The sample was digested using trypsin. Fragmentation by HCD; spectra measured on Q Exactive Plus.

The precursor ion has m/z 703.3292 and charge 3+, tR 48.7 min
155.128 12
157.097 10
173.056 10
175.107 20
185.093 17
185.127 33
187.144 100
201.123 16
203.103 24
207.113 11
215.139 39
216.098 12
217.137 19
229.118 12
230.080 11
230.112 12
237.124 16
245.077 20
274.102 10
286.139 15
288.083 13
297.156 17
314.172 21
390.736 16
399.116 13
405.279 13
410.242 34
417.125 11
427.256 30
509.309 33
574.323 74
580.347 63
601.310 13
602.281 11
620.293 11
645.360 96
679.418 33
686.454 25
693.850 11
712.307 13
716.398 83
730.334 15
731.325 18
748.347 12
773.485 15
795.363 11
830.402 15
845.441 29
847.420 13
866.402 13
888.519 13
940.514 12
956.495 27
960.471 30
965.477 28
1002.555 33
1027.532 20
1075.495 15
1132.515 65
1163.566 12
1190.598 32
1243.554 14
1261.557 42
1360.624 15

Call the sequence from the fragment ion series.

At charge 3+, a precursor m/z of 703.3292 gives a neutral mass of 2106.966 Da.

y series, reading in from the C-terminus, initial value water plus a proton (19.018):
y1 185.127: +166.109 = R(+10.01)
y2 314.172: +129.045 = E
y3 427.256: +113.084 = L/I
y4 574.323: +147.067 = F
y5 645.360: +71.037 = A
y6 716.398: +71.038 = A
y7 845.441: +129.043 = E
y8 960.471: +115.030 = D
y9 1075.495: +115.024 = D
y10 1132.515: +57.020 = G
y11 1261.557: +129.042 = E
y12 1360.624: +99.067 = V
Intact peptide (MH+) less the final y ion: 747.35 = residues left unassigned

b ions in order from the N-terminus, measured from a proton (1.007):
b2 203.103: +202.096 = possibly A + M, or C + V, or T + T
b ion 620.293: +417.190 = residues left unassigned
b ion 748.347: +128.054 = Q
b ion 847.420: +99.073 = V

That gives [202.096][417.190]QVEGDDEAAFLER[Label:13C(6)15N(4)]; these steps do not settle the rest. Any L could be I.

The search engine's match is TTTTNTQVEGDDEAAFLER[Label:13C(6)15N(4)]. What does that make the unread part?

202.096 Da is TT, whose residues add up to 202.095.
417.190 Da is TTNT, whose residues add up to 417.186.
The whole peptide comes to 2106.958 Da, against 2106.966 measured.

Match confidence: very high, 99%
Fragment ions:
- 173.056: int. GD
- 175.107: a2
- 185.093: b2-H2O
- 185.127: y1
- 201.123: int. VE-CO
- 203.103: b2
- 216.098: int. TN
- 229.118: int. VE
- 230.112: int. TQ
- 245.077: int. DE
- 286.139: b3-H2O
- 288.083: int. GDD
- 314.172: y2
- 417.125: int. EGDD
- 427.256: y3
- 574.323: y4
- 602.281: b6-H2O
- 620.293: b6
- 645.360: y5
- 716.398: y6
- 730.334: b7-H2O
- 731.325: b7-NH3
- 748.347: b7
- 795.363: y14++
- 845.441: y7
- 847.420: b8
- 960.471: y8
- 1075.495: y9
- 1132.515: y10
- 1243.554: y11-H2O
- 1261.557: y11
- 1360.624: y12